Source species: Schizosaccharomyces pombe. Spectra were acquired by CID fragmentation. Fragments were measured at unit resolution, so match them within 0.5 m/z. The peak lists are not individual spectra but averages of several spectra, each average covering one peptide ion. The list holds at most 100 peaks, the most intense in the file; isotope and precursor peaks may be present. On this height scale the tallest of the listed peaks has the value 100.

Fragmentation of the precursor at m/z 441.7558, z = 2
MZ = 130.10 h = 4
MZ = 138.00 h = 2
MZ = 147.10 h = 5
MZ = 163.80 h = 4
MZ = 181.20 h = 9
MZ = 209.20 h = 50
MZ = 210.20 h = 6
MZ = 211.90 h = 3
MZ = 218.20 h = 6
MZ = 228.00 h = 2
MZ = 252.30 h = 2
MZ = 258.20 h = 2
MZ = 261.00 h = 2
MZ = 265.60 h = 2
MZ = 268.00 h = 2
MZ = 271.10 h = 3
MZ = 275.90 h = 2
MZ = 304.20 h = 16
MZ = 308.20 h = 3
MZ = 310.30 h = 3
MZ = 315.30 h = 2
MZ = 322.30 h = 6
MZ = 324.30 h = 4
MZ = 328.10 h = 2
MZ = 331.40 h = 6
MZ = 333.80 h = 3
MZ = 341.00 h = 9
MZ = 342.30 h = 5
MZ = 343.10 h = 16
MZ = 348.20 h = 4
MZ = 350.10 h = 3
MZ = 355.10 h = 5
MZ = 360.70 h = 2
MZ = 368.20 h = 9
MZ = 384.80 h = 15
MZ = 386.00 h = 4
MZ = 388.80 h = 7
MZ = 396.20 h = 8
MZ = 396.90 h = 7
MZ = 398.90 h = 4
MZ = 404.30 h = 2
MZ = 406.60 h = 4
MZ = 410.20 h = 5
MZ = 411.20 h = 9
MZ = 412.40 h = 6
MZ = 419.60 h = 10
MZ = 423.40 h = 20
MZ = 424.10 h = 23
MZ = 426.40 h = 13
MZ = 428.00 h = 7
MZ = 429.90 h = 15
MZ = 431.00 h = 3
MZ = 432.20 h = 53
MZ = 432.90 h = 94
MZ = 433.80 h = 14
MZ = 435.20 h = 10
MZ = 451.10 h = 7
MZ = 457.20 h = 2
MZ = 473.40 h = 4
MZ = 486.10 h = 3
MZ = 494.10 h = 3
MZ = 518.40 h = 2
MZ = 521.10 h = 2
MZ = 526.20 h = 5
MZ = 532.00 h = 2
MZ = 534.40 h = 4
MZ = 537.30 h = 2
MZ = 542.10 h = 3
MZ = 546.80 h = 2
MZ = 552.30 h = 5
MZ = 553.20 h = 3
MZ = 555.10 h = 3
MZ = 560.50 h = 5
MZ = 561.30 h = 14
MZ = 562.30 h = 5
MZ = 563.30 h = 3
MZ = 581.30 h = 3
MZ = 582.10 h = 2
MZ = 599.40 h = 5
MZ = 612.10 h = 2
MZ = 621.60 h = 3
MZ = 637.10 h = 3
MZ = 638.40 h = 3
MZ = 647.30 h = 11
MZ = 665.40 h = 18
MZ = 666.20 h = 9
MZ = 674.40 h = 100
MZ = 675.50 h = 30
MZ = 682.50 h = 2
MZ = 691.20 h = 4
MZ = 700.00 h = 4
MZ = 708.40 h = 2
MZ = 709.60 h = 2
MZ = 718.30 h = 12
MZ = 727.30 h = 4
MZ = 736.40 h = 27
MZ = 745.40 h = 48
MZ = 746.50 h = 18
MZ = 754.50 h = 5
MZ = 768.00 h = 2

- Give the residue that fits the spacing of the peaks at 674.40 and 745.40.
  Spacing 71.00 -> alanine (A), residue mass 71.04.

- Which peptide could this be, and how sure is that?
    HALETLAK (confidence 0.99)

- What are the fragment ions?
    130.10 y1-NH3+
  147.10 y1+
  181.20 a2+
  209.20 b2+
  218.20 y2+
  304.20 b3-H2O+
  432.20 y4+
  432.90 prec-H2O++
  552.30 b5+
  561.30 y5+
  562.30 y5+ isotope
  647.30 b6-H2O+
  665.40 b6+
  674.40 y6+
  675.50 y6+ isotope
  718.30 b7-H2O+
  736.40 b7+
  745.40 y7+
  746.50 y7+ isotope

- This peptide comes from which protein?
  ESCRT-I complex subunit vps23 (sst6, Q7Z992), residues 382 to 389.